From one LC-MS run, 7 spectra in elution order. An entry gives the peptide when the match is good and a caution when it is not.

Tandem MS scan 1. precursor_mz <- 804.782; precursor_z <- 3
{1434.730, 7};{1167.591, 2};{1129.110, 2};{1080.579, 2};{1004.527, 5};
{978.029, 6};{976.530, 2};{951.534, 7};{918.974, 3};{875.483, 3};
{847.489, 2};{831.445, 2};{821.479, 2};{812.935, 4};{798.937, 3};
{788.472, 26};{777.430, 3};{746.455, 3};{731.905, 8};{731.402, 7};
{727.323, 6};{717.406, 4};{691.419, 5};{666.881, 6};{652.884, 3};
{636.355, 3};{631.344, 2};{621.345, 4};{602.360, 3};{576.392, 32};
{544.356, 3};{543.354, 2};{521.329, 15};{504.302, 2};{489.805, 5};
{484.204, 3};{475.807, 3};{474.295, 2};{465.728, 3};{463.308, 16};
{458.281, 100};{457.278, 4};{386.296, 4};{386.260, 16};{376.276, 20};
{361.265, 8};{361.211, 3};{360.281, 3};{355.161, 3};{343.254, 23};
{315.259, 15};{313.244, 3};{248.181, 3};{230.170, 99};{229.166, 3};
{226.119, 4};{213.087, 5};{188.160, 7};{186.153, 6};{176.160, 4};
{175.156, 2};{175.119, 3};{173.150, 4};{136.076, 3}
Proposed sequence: [TMT6plex]-LN[Deamidated]YK[TMT6plex]PQEEYPDLSK[TMT6plex]
Reliability: 0.99
Share of listed intensity explained: 77%; Observed mass: 2411.324 Da; Stretches of unproven order: P5-Q6
Peak assignments: {"immonium Y": 136.076, "internal PD": 213.087, "internal PQ": 226.119, "intact tag": 230.170, "a1": 315.259, "b1": 343.254, "internal PQE": 355.161, "y1": 376.276, "b2": 458.281, "y2": 463.308, "internal PQEE": 484.204, "b4++": 489.805, "internal YK[TMT6plex]": 521.329, "y3": 576.392, "b6++": 602.360, "b3": 621.345, "internal N[Deamidated]YK[TMT6plex]": 636.355, "b7++": 666.881, "y4": 691.419, "b8++": 731.402, "b8++ iso1": 731.905, "y5": 788.472, "b9++": 812.935, "b11++": 918.974, "y6": 951.534, "y12++": 978.029, "y7": 1080.579, "y10": 1434.730}

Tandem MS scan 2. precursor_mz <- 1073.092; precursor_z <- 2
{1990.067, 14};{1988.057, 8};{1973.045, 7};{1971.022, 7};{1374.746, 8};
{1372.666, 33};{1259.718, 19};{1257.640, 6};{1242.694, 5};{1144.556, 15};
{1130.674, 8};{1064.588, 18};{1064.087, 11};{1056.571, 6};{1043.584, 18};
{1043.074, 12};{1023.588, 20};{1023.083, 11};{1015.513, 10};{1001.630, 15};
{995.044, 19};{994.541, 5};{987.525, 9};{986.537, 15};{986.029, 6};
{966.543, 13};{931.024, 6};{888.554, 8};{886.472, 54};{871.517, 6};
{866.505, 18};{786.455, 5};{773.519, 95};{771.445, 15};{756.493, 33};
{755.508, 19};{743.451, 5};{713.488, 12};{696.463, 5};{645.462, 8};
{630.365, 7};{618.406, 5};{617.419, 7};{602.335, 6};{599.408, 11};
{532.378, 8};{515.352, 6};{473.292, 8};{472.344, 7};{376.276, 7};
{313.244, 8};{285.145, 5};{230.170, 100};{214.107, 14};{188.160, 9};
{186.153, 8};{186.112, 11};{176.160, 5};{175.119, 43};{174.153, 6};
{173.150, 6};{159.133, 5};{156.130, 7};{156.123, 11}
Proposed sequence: [TMT6plex]-IAEK[Succinyl]DEEIDQLK[TMT6plex]R
Reliability: 0.90
Share of listed intensity explained: 64%; Observed mass: 2144.169 Da; Stretches of unproven order: I1-K4
Peak assignments: {"y1": 175.119, "intact tag": 230.170, "y2-NH3": 515.352, "y2": 532.378, "internal QLK[TMT6plex]": 599.408, "y8++": 630.365, "y3": 645.462, "a4": 743.451, "y4-H2O": 755.508, "y4-NH3": 756.493, "b4": 771.445, "y4": 773.519, "y5-NH3": 871.517, "b5": 886.472, "y5": 888.554, "b12++": 986.029, "a6": 987.525, "y6": 1001.630, "b6": 1015.513, "precursor-H2O++": 1064.087, "precursor-NH3++": 1064.588, "y7": 1130.674, "b7": 1144.556, "y8-NH3": 1242.694, "b8": 1257.640, "y8": 1259.718, "b9": 1372.666, "y9": 1374.746}

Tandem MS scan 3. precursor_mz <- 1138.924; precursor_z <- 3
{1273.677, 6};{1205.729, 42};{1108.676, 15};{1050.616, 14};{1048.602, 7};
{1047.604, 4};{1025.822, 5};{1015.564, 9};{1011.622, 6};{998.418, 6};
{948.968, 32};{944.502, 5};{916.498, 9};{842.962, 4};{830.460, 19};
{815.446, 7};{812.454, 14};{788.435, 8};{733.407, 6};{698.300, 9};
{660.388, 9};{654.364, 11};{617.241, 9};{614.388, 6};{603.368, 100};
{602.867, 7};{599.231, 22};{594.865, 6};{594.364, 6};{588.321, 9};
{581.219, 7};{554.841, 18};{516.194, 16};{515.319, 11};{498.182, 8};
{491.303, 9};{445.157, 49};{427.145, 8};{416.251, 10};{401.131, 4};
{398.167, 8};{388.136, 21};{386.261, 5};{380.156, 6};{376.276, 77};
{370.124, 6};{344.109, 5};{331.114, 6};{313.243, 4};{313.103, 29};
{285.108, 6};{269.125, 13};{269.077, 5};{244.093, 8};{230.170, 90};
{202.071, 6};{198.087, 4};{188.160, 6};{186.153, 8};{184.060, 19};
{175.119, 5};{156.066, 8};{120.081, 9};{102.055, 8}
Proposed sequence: [TMT6plex]-TEGGATVTVK[Succinyl]DDQVFSMNPPK[TMT6plex]YDK[TMT6plex]
Reliability: 0.40
Observed mass: 3413.750 Da
Peak assignments: {"immonium E": 102.055, "immonium F": 120.081, "intact tag": 230.170, "internal EGG": 244.093, "y1": 376.276, "y2": 491.303, "y5++": 554.841, "y6-H2O++": 594.364, "y6-H2O++ iso1": 594.865, "y6++": 603.368, "y3": 654.364, "y7++": 660.388, "internal PK[TMT6plex]YD": 733.407, "internal PPK[TMT6plex]YD": 830.460, "y10++": 842.962, "y4": 1011.622, "y5": 1108.676, "y6": 1205.729, "b10": 1273.677}

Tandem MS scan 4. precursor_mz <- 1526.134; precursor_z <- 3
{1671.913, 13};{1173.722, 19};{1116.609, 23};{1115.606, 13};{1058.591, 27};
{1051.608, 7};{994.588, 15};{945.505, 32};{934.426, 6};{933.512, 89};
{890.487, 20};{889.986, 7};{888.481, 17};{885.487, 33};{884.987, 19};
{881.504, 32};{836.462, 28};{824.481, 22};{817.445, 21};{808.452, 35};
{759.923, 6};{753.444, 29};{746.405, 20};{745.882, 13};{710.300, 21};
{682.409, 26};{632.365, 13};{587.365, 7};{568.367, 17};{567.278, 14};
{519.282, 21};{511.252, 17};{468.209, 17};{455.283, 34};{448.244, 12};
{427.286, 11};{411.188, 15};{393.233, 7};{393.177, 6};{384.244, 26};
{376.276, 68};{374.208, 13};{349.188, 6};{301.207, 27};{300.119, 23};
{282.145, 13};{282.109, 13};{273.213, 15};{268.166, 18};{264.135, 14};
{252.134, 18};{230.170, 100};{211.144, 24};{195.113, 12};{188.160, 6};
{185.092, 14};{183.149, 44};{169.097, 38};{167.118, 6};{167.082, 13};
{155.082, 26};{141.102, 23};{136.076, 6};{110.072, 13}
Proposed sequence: [TMT6plex]-AM[Oxidation]AINAAGIGPPSEPSDPAVAGDPIYPPGPPSC[Carbamidomethyl]PEVK[TMT6plex]DK[TMT6plex] via the M+3 peak
Reliability: 0.90
Share of listed intensity explained: 74%; Observed mass: 4575.380 Da (M+3 peak); Stretches of unproven order: P11-Y26, G29-C33, P34-D38
Peak assignments: {"immonium Y": 136.076, "intact tag": 230.170, "internal GPP": 252.134, "internal PPS-H2O": 264.135, "internal IGP": 268.166, "a1": 273.213, "internal PSD-H2O": 282.109, "internal PPS": 282.145, "internal PSD": 300.119, "b1": 301.207, "internal PPGP": 349.188, "internal PIY": 374.208, "y1": 376.276, "b2-CH4SO": 384.244, "internal PPSE": 411.188, "b2": 448.244, "b3-CH4SO": 455.283, "internal PSDPA": 468.209, "internal PAVAGD": 511.252, "b3": 519.282, "internal PSDPAV": 567.278, "b4-CH4SO": 568.367, "y6++": 587.365, "b4": 632.365, "b5-CH4SO": 682.409, "b5": 746.405, "b6-CH4SO": 753.444, "b6": 817.445, "b7-CH4SO": 824.481, "y11++": 836.462, "b8-CH4SO": 881.504, "y12++": 884.987, "y12++ iso1": 885.487, "b7": 888.481, "y13++": 933.512, "b8": 945.505, "b9-CH4SO": 994.588, "b10-CH4SO": 1051.608, "b9": 1058.591, "b10": 1115.606, "b10 iso1": 1116.609, "y6": 1173.722, "y11": 1671.913}

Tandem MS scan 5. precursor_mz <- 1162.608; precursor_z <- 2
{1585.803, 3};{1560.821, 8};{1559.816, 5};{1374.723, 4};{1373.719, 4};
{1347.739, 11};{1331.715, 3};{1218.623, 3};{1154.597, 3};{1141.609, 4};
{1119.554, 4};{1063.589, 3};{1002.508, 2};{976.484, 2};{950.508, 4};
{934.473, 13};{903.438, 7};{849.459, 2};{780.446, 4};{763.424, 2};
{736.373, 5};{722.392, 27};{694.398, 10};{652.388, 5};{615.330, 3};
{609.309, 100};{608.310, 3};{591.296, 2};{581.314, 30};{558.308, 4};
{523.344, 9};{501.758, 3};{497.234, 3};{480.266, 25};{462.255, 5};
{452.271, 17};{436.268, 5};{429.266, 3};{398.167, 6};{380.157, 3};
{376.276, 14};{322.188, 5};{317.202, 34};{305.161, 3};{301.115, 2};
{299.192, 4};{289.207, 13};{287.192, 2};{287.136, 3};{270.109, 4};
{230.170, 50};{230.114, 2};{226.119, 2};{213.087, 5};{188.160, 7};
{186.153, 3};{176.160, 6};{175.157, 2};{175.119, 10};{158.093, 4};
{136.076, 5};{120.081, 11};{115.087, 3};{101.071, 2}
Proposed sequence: [TMT6plex]-SYELPDGQVITIGN[Deamidated]ERFR
Reliability: 0.60
Next best: [TMT6plex]-SYELPDGQVITIGNER[Deamidated]FR - 0.30
Localization is not certain.
Observed mass: 2323.201 Da
Peak assignments, taking the likeliest candidate: {"immonium Q": 101.071, "immonium F": 120.081, "immonium Y": 136.076, "y1-NH3": 158.093, "y1": 175.119, "internal PD": 213.087, "intact tag": 230.170, "internal PDG": 270.109, "a1": 289.207, "internal DGQ": 301.115, "y2-NH3": 305.161, "b1": 317.202, "y2": 322.188, "internal PDGQ": 398.167, "a2": 452.271, "b2-H2O": 462.255, "b2": 480.266, "internal PDGQV": 497.234, "a3": 581.314, "b3-H2O": 591.296, "b3": 609.309, "a4": 694.398, "b4": 722.392, "y15-H2O++": 849.459, "b6": 934.473, "y8-NH3": 976.484, "b8": 1119.554, "b9": 1218.623, "b10": 1331.715, "y12-NH3": 1373.719, "y12-NH3 iso1": 1374.723}

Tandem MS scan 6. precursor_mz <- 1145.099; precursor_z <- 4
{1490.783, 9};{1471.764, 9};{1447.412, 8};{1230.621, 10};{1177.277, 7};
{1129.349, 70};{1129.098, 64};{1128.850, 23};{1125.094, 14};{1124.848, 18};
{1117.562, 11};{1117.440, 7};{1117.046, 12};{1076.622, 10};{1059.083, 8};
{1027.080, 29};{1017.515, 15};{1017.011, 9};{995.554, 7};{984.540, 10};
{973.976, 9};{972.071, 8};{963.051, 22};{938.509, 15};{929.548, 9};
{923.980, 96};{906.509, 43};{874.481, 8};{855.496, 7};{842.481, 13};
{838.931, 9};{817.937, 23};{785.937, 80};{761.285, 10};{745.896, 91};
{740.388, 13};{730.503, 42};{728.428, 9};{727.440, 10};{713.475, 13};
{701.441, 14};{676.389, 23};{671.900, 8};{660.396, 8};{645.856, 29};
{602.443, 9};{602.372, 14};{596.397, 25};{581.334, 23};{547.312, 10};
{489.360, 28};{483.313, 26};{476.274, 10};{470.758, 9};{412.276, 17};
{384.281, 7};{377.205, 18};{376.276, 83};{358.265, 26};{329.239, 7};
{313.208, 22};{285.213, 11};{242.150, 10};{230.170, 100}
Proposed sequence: [TMT6plex]-M[Oxidation]VALMQEK[TMT6plex]NDLQLQVQAEADGLADAEERC[Carbamidomethyl]DQLIK[TMT6plex] via the M+1 peak
Reliability: 0.99
Share of listed intensity explained: 69%; Observed mass: 4576.367 Da (M+1 peak); Stretches of unproven order: M5-D10, L13-Q14, V15-Q16, A17-E18, A19-D20, G21-L22, A23-D24, A25-E26, R28-D30
Peak assignments: {"intact tag": 230.170, "internal LQ": 242.150, "y1-H2O": 358.265, "y1": 376.276, "b1": 377.205, "b2-CH4SO": 412.276, "b2": 476.274, "b3-CH4SO": 483.313, "y2": 489.360, "b3": 547.312, "y7++": 581.334, "b4-CH4SO": 596.397, "y3": 602.443, "y8++": 645.856, "b4": 660.396, "y4-NH3": 713.475, "b5-CH4SO": 727.440, "y4": 730.503, "y10++": 745.896, "b10++": 817.937, "y12++": 838.931, "b6-CH4SO": 855.496, "b11++": 874.481, "y14++": 923.980, "b12++": 938.509, "b7-CH4SO": 984.540, "y16++": 1017.011, "y16++ iso1": 1017.515, "b14++": 1059.083, "y18++": 1117.046, "precursor-CH4SO++++": 1128.850, "precursor-CH4SO++++ iso1": 1129.098, "precursor-CH4SO++++ iso2": 1129.349, "y20++": 1230.621, "y24++": 1471.764, "y10": 1490.783}

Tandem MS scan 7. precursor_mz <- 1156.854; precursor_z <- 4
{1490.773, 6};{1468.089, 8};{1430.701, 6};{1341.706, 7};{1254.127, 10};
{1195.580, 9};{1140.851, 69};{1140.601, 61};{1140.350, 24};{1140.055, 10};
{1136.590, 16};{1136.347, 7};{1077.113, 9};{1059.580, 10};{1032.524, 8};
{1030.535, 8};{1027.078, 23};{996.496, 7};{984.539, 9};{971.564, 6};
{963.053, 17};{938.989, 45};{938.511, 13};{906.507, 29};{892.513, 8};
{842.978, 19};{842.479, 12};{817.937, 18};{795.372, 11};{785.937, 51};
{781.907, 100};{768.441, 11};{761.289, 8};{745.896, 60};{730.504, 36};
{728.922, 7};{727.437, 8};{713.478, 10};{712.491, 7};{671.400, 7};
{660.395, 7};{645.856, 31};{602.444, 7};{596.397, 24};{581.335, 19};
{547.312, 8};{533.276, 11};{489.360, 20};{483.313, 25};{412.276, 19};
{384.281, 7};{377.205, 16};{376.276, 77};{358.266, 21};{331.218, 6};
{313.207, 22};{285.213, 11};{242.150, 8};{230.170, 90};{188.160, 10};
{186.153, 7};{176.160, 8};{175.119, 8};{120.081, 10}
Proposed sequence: [TMT6plex]-M[Oxidation]VALMQEK[TMT6plex]NDLQLQVQSEADSLADAEERC[Carbamidomethyl]DQLIK[TMT6plex] via the M+2 peak
Reliability: 0.85
Share of listed intensity explained: 60%; Observed mass: 4623.387 Da (M+2 peak); Stretches of unproven order: V2-A3, M5-D10, L11-Q12, L13-Q16, S17-A19, S21-D24, A25-E26, R28-D30
Peak assignments: {"intact tag": 230.170, "y1-H2O": 358.266, "y1": 376.276, "b1": 377.205, "b2-CH4SO": 412.276, "b3-CH4SO": 483.313, "y2": 489.360, "b3": 547.312, "y7++": 581.335, "b4-CH4SO": 596.397, "y3": 602.444, "y8++": 645.856, "b4": 660.395, "y4-H2O": 712.491, "y4-NH3": 713.478, "b5-CH4SO": 727.437, "y4": 730.504, "y10++": 745.896, "b10++": 817.937, "b12++": 938.511, "y14++": 938.989, "b7-CH4SO": 984.539, "y15++": 996.496, "b7-H2O": 1030.535, "y18++": 1140.055, "precursor-CH4SO++++": 1140.350, "precursor-CH4SO++++ iso1": 1140.601, "precursor-CH4SO++++ iso2": 1140.851, "y19-NH3++": 1195.580, "y10": 1490.773}

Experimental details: Sampled organism(s): Mus musculus. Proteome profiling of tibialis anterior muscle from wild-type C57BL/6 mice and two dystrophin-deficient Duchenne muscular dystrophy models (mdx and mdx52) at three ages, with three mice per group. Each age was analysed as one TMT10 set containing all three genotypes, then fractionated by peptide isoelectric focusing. Recorded for this sample: strain: C57BL/6 background; material: tibialis anterior muscle; health: mixed: healthy and Duchenne muscular dystrophy models; time: 16 weeks of age; multiplexed genotypes: wild type, mdx, mdx52 (3 mice each); fraction: IEF fraction 24. The peptides come from proteins digested with trypsin. Recorded with HCD fragmentation (instrument: Q Exactive).